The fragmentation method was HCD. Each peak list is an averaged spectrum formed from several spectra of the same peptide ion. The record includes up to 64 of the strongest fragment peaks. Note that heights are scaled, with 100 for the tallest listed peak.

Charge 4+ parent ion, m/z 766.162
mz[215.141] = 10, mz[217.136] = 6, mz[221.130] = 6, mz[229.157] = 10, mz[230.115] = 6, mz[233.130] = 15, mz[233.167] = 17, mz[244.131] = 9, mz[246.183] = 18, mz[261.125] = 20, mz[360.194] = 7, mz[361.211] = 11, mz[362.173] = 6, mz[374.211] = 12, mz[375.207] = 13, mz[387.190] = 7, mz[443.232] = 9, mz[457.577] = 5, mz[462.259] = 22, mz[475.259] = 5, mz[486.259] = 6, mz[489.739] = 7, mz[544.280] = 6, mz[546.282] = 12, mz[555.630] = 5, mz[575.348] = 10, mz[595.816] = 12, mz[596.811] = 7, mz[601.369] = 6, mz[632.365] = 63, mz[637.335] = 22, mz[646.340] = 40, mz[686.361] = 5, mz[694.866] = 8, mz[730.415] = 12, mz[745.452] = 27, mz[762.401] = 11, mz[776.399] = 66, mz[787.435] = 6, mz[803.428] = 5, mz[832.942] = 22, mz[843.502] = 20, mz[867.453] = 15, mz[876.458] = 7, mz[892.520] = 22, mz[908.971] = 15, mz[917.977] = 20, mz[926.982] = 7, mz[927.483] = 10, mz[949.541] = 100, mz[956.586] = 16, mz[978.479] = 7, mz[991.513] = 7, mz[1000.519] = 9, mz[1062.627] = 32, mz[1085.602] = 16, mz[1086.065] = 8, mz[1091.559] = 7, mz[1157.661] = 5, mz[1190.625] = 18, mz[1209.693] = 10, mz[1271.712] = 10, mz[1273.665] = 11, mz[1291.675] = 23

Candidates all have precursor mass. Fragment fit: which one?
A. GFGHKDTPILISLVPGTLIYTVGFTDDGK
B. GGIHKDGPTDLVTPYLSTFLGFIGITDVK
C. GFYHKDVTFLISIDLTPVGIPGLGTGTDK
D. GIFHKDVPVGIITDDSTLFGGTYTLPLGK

B; GGIHKDGPTDLVTPYLSTFLGFIGITDVK. b and y ions with a match: 2 for A, 26 for B, 4 for C and 4 for D.

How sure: secure
Assignments:
215.14 internal-IT
229.16 y2-NH3+
233.13 internal-PY-CO
244.13 internal-KD
246.18 y2+
261.13 internal-PY
361.21 y3+
362.17 internal-TPY
374.21 internal-PYL
375.21 internal-GFIG
387.19 internal-GITD
462.26 y4+
475.26 internal-TPYL
489.74 b10++
546.28 b11++
555.63 b16+++
575.35 y5+
595.82 b12++
632.37 y6+
637.34 b13-H2O++
646.34 b13++
686.36 b14-NH3++
694.87 b14++
745.45 y7+
762.40 b8+
776.40 b15++
832.94 b16++
876.46 b17++
892.52 y8+
917.98 b18-H2O++
926.98 b18++
927.48 b18++ isotope
949.54 y9+
978.48 b10+
991.51 b19-H2O++
1000.52 b19++
1062.63 y10+
1091.56 b11+
1190.63 b12+
1209.69 y11+
1273.67 b13-H2O+
1291.68 b13+